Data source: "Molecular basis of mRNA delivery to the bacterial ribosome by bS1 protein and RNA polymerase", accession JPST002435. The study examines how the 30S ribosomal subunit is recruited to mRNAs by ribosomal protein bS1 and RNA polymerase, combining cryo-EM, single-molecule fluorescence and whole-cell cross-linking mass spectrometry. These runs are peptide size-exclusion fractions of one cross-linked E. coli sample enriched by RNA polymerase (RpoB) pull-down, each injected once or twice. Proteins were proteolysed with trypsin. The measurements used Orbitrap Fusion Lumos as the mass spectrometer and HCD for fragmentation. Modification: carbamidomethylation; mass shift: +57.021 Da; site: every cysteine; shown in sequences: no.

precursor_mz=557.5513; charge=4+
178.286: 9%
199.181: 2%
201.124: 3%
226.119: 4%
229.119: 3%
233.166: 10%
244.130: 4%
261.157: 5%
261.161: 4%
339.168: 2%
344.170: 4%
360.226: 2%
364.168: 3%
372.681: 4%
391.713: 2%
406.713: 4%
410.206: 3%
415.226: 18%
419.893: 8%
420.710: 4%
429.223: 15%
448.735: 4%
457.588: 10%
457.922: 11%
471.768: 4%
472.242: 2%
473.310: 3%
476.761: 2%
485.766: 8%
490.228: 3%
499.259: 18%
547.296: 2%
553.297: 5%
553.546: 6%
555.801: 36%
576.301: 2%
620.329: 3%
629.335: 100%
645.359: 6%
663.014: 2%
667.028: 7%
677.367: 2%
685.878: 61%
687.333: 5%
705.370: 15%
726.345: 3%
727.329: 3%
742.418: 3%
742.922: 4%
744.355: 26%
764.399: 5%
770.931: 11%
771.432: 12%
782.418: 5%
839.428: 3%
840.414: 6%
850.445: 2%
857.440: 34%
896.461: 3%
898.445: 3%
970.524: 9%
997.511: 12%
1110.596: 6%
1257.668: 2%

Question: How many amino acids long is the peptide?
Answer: Peptide length = 20 residues.

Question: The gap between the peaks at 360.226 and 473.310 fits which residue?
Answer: It works out to 113.084, which fits leucine or isoleucine (L/I) (residue mass 113.084).

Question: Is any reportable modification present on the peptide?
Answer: No, none to report.

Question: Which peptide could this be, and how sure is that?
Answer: LDKDSQGLIFLTNHGDLVNK
Estimated probability: 99%
Also possible: nothing close

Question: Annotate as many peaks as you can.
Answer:
mz,ion
261.157,y2
360.226,y3
473.310,y4
645.359,y6
782.418,y7
391.713,y7++
896.461,y8
448.735,y8++
997.511,y9
499.259,y9++
1110.596,y10
555.801,y10++
1257.668,y11
629.335,y11++
419.893,y11+++
685.878,y12++
457.588,y12+++
742.418,y13++
770.931,y14++
667.028,y18+++
705.370,y19+++
229.119,b2
472.242,b4
687.333,b6
344.170,b6++
744.355,b7
372.681,b7++
857.440,b8
429.223,b8++
970.524,b9
485.766,b9++
244.130,y2-NH3
620.329,y11-H2O++
677.367,y12-NH3++
726.345,b7-H2O
727.329,b7-NH3
364.168,b7-NH3++
839.428,b8-H2O
840.414,b8-NH3
420.710,b8-NH3++
476.761,b9-H2O++
201.124,a2
553.297,precursor-NH3++++
233.166,internal IF-CO
261.161,internal IF
457.922,y12+++ 13C
553.546,precursor-NH3++++ 13C
742.922,y13++ 13C
771.432,y14++ 13C